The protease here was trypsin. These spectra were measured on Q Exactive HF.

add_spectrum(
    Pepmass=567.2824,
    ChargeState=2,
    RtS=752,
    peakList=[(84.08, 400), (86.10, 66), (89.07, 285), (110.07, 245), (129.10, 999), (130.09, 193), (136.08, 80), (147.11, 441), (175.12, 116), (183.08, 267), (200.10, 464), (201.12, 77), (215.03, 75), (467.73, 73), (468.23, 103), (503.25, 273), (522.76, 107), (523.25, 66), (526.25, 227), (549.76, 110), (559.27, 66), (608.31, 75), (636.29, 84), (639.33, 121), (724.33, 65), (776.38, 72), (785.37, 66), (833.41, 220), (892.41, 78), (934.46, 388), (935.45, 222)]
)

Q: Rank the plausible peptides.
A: AQTGHLYSEK
Probability: 0.99

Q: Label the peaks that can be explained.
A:
147.11 → y1 +K
526.25 → y4 +YSE
639.33 → y5 +L
776.38 → y6 +H
833.41 → y7 +G
934.46 → y8 +T
467.73 → y8^2
200.10 → b2 +AQ
608.31 → b6
129.10 → y1-H2O
130.09 → y1-NH3
522.76 → y9-H2O^2
523.25 → y9-NH3^2
183.08 → b2-NH3
84.08 → imm. K-NH3
86.10 → imm. L/I
110.07 → imm. H
136.08 → imm. Y

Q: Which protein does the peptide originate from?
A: Lethal giant larvae homologue 2 domain-containing protein (A0A7M7H4I0), residues 422 to 431 (not unique: other genes encoding it, 5).

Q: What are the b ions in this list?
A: b2 and b6.

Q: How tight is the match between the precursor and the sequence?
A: The deviation from the calculated m/z of 567.2829 is -0.9 ppm.

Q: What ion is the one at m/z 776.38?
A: The signal at m/z 776.38 is annotated y6: the last 6 residues (HLYSEK), charge 1+.